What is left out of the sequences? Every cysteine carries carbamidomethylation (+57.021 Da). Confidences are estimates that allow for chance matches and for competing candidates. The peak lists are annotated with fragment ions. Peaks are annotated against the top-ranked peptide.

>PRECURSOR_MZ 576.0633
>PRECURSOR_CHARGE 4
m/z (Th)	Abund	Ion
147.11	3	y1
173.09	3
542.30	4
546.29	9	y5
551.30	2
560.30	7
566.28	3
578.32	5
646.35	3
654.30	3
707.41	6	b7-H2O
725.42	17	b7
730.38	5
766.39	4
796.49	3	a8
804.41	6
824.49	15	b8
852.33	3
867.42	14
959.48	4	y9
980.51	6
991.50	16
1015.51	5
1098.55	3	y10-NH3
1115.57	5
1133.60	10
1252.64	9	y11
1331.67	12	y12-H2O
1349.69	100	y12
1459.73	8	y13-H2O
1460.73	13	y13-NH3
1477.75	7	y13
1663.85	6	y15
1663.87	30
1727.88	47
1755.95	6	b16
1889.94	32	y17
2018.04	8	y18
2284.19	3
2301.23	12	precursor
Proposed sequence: LGIKPESVQPHRPTTNPNTSK (prob. 99%)
Modified residues: none; Share of listed intensity explained: 60%; Species: Homo sapiens; Neutral mass: 2300.224 Da

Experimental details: The material is from Homo sapiens. Cleaved with trypsin. The measurements were made on Q Exactive.